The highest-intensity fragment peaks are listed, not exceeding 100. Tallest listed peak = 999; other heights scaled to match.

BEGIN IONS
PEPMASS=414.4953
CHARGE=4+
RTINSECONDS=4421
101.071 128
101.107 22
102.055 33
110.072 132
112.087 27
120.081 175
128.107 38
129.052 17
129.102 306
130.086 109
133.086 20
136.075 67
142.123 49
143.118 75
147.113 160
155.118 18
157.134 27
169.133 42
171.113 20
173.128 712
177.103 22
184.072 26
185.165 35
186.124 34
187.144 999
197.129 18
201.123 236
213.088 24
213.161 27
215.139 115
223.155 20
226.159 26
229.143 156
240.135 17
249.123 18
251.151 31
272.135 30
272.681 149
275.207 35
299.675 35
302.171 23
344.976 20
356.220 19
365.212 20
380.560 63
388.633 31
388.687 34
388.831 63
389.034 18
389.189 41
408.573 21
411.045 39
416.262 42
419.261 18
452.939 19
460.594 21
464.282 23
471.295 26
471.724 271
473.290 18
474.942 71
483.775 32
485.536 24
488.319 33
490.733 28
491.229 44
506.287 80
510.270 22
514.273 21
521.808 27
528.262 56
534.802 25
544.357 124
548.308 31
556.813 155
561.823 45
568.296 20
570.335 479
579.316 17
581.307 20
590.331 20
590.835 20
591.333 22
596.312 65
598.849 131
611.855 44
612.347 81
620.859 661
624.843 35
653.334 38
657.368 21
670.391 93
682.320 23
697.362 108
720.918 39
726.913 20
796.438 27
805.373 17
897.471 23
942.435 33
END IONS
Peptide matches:
- TITVTPNRIDLRQK (confidence 99%)
Modified residues: none; Formula: C71H127N23O22; Matched intensity: 60%; From protein: Integrin alpha-6 (ITGA6, P23229); Protein positions: 512-525; Organism: Homo sapiens; Measured neutral mass: 1653.952 Da
Fragment assignments:
mz,ion
101.071,imm(Q)
101.107,imm(K)
112.087,imm(R-NH3)
129.102,y1-H2O
130.086,y1-NH3
147.113,y1
173.128,internal TV-CO
187.144,a2
197.129,b2-H2O
201.123,internal TV
215.139,b2
272.681,y4++
302.171,internal TVT
380.560,y9+++
521.808,y8++
544.357,y4
561.823,y9-NH3++
570.335,y9++
596.312,internal PNRID
611.855,y10-H2O++
612.347,y10-NH3++
620.859,y10++
670.391,y11++
720.918,y12++

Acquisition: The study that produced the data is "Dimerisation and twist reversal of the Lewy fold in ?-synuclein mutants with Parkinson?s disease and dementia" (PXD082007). Species sampled: Homo sapiens. Conditions of this sample: material: brain; extract: sarkosyl-insoluble fraction; clinical group: Parkinson's disease; method: label-free LC-MS/MS, Q Exactive Plus. Digested with trypsin. Fragmentation type: HCD.